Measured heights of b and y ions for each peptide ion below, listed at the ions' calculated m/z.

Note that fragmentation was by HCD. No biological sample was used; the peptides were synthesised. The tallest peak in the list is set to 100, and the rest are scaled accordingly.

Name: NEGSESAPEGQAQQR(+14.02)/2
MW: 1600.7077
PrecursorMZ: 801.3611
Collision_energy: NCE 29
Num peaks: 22
189.135 2 y1
244.093 10 b2
301.114 4 b3
317.193 2 y2
388.146 4 b4
445.252 3 y3
464.236 9 y8(2+)
499.754 2 y9(2+)
516.289 6 y4
517.189 3 b5
604.221 3 b6
644.347 2 y5
675.258 5 b7
679.818 1 y13(2+)
701.369 8 y6
830.411 3 y7
927.464 100 y8
998.501 16 y9
1085.533 20 y10
1214.576 7 y11
1301.608 3 y12
1358.630 5 y13

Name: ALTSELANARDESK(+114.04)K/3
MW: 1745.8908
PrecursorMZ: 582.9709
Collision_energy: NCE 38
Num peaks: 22
147.113 34 y1
185.128 74 b2
286.176 14 b3
389.251 21 y2
474.249 6 y7(2+)
476.283 18 y3
502.251 4 b5
531.270 20 y8(2+)
566.789 59 y9(2+)
605.325 13 y4
623.331 79 y10(2+)
679.831 3 b13(2+)
687.852 60 y11(2+)
720.352 8 y5
731.368 72 y12(2+)
781.892 100 y13(2+)
876.453 9 y6
947.490 17 y7
1061.533 33 y8
1132.571 47 y9
1245.655 18 y10
1374.697 6 y11

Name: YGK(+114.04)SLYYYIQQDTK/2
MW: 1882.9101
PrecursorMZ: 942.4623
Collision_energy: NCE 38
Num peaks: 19
147.113 20 y1
221.092 7 b2
248.160 71 y2
363.187 30 y3
463.230 100 b3
491.246 45 y4
550.262 22 b4
619.305 52 y5
663.346 16 b5
697.343 6 b10(2+)
732.389 47 y6
826.409 9 b6
895.452 44 y7
989.473 5 b7
1058.515 32 y8
1152.536 2 b8
1221.579 20 y9
1334.663 8 y10
1421.695 9 y11

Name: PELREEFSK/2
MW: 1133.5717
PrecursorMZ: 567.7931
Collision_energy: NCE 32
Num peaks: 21
147.113 93 y1
227.103 53 b2
234.145 100 y2
313.169 3 b5(2+)
340.187 5 b3
377.690 36 b6(2+)
381.213 38 y3
451.224 24 b7(2+)
454.745 90 y7(2+)
494.740 17 b8(2+)
496.288 15 b4
510.256 11 y4
519.267 10 y8(2+)
625.330 14 b5
639.298 8 y5
754.373 95 b6
795.400 11 y6
901.441 75 b7
908.484 46 y7
988.473 55 b8
1037.526 36 y8

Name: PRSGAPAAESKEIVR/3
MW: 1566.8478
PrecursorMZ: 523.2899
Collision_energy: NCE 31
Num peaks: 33
175.119 42 y1
254.161 6 b2
274.187 9 y2
283.656 52 b6(2+)
319.174 43 b7(2+)
322.708 19 y5(2+)
341.193 2 b3
354.693 33 b8(2+)
366.224 55 y6(2+)
387.271 26 y3
419.214 19 b9(2+)
430.745 13 y7(2+)
462.730 5 b10(2+)
466.264 21 y8(2+)
469.252 63 b5
516.314 100 y4
526.778 7 b11(2+)
550.309 17 y10(2+)
566.305 3 b6
591.299 17 b12(2+)
614.338 3 y12(2+)
637.342 61 b7
644.409 36 y5
647.841 10 b13(2+)
657.854 7 y13(2+)
697.375 8 b14(2+)
708.379 52 b8
731.441 67 y6
837.421 46 b9
860.484 32 y7
924.453 13 b10
931.521 18 y8
1002.558 7 y9

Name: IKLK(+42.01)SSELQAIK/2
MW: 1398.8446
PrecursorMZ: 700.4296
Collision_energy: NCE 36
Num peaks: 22
147.113 41 y1
242.186 54 b2
260.197 28 y2
331.234 28 y3
355.270 20 b3
414.745 7 b7(2+)
459.293 18 y4
523.298 6 y9(2+)
525.376 6 b4
572.377 21 y5
579.840 4 y10(2+)
643.888 65 y11(2+)
701.419 7 y6
788.451 30 y7
828.483 45 b7
875.483 100 y8
941.567 22 b8
1045.589 68 y9
1069.625 11 b9
1140.662 26 b10
1158.673 92 y10
1286.768 5 y11

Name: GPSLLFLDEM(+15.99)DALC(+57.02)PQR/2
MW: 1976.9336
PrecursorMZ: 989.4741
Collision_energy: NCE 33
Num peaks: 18
155.081 32 b2
175.119 52 y1
242.114 98 b3
303.178 11 y2
355.198 67 b4
400.230 100 y3
468.282 48 b5
615.350 41 b6
728.434 19 b7
859.409 11 y7
972.504 14 b9
1006.444 37 y8
1135.487 37 y9
1250.514 90 y10
1305.603 15 b12
1363.598 65 y11
1510.667 84 y12
1623.750 19 y13

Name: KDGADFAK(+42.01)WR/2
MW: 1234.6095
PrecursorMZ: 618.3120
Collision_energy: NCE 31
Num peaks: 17
175.119 14 y1
244.129 15 b2
301.151 1 b3
361.198 11 y2
372.188 2 b4
375.208 1 y5(2+)
438.217 1 b8(2+)
487.215 16 b5
531.304 15 y3
602.341 23 y4
634.283 4 b6
749.409 58 y5
864.436 37 y6
875.426 5 b8
935.473 12 y7
992.495 77 y8
1107.522 100 y9

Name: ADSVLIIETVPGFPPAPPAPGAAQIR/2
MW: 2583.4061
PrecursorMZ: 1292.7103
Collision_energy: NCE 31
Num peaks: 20
175.119 4 y1
274.103 1 b3
373.172 6 b4
486.256 21 b5
599.340 27 b6
621.851 9 y13(2+)
712.424 21 b7
772.423 2 y16(2+)
841.467 5 b8
880.500 1 y9
942.514 4 b9
977.553 37 y10
1145.643 4 y12
1242.695 72 y13
1389.764 3 y14
1446.785 4 y15
1543.838 100 y16
1642.906 4 y17
1743.954 2 y18
1873.011 2 b19

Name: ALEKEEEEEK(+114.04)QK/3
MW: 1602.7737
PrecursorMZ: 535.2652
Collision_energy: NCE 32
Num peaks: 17
147.113 30 y1
185.128 49 b2
275.171 38 y2
517.309 45 y3
571.309 13 b5
645.812 46 y9(2+)
646.352 58 y4
700.351 25 b6
710.334 100 y10(2+)
766.876 36 y11(2+)
775.394 44 y5
829.394 40 b7
904.437 17 y6
958.436 17 b8
1033.480 31 y7
1087.479 9 b9
1162.522 35 y8

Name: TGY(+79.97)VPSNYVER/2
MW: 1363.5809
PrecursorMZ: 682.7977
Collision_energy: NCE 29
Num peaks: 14
159.076 3 b2
175.119 2 y1
304.162 1 y2
402.106 58 b3
403.230 2 y3
432.714 6 y7(2+)
482.248 2 y8(2+)
501.174 21 b4
566.293 2 y4
680.336 2 y5
767.368 5 y6
864.421 100 y7
963.489 13 y8
1206.519 4 y9

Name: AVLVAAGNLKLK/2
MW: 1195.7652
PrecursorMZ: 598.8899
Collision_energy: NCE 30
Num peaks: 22
147.113 8 y1
171.113 42 b2
260.197 5 y2
284.197 71 b3
372.242 2 y7(2+)
383.265 14 b4
388.292 5 y3
407.761 10 y8(2+)
454.302 6 b5
457.295 14 y9(2+)
501.376 3 y4
513.837 26 y10(2+)
525.340 2 b6
563.371 2 y11(2+)
615.419 3 y5
672.440 27 y6
743.477 41 y7
809.488 2 b9
814.515 100 y8
913.583 45 y9
1026.667 23 y10
1050.667 3 b11

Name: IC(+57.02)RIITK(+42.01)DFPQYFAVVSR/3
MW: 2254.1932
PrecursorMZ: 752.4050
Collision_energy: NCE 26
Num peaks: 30
175.119 3 y1
262.151 9 y2
272.157 3 b4(2+)
361.219 14 y3
430.223 2 b3
460.288 10 y4
464.276 5 b7(2+)
521.789 52 b8(2+)
531.325 24 y5
533.788 100 y9(2+)
543.307 3 b4
595.324 12 b9(2+)
607.322 14 y10(2+)
643.850 5 b10(2+)
656.391 18 b5
678.393 44 y6
707.879 6 b11(2+)
757.439 9 b6
789.411 13 b12(2+)
800.412 3 y13(2+)
841.457 53 y7
927.544 7 b7
969.515 27 y8
1042.571 61 b8
1066.568 91 y9
1071.562 6 y17(2+)
1189.640 80 b9
1213.636 6 y10
1328.663 6 y11
1414.751 2 b11